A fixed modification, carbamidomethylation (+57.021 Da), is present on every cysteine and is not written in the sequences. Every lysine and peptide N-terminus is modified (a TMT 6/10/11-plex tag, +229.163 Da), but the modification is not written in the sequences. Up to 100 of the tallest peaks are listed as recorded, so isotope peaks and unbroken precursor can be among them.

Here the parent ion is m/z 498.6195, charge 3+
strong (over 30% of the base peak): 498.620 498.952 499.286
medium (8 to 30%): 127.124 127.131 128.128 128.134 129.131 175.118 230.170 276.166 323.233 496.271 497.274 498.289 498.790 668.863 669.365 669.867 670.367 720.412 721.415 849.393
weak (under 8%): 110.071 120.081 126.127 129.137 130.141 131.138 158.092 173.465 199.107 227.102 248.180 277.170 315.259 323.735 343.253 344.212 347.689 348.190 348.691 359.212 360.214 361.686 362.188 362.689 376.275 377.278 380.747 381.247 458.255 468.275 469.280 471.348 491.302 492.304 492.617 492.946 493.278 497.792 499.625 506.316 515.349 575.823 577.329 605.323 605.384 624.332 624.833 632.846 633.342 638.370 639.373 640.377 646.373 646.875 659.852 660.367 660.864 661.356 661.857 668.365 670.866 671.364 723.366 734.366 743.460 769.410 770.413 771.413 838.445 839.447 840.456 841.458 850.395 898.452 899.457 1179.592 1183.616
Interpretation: NNFEDLKR
Confidence: 0.99
Runners-up: none close
Modified residues: only the fixed ones
Chemical formula: C60[13C]8H110N16[15N]2O19
Calculated monoisotopic mass: 1492.8404 Da
Cleavages seen: 6 of 7
Protein match: Uncharacterized protein (CTHT_0062720, G0SE73)
Protein positions: 1164-1171
Neutral mass: 1492.837 Da
Stretches of unproven order: L6-K7
Marked peaks: immonium F (120.081), tag reporter (126.127), tag reporter (127.124), tag reporter (127.131), tag reporter (128.128), tag reporter (128.134), tag reporter (129.131), tag reporter (129.137), tag reporter (130.141), tag reporter (131.138), y1-NH3 (158.092), y1 (175.118), whole tag (230.170), y3++ (323.233), y3++ iso1 (323.735), b1 (344.212), y4++ (380.747), y4++ iso1 (381.247), b2 (458.255), parent-H2O+++ (492.617), parent-NH3+++ (492.946), parent-NH3+++ iso1 (493.278), parent+++ (498.620), parent+++ iso1 (498.952), parent+++ iso2 (499.286), parent+++ iso3 (499.625), y2-NH3 (515.349), y7++ (575.823), a3 (577.329), b3 (605.323), b7++ (660.367), b7++ iso1 (660.864), b4 (734.366), y4-NH3 (743.460), b5 (849.393), b5 iso1 (850.395)

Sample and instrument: Taxonomy: Thermochaetoides thermophila. The sample: strain: CGMCC 3.17990; material: mycelium; medium: CCM medium; time: 3 days growth; temperature: 30, 50 and 55 °C mixed in one TMT set; fraction: 6. The proteins were cleaved with trypsin. The instrument was Q Exactive Plus, and the fragmentation method was HCD.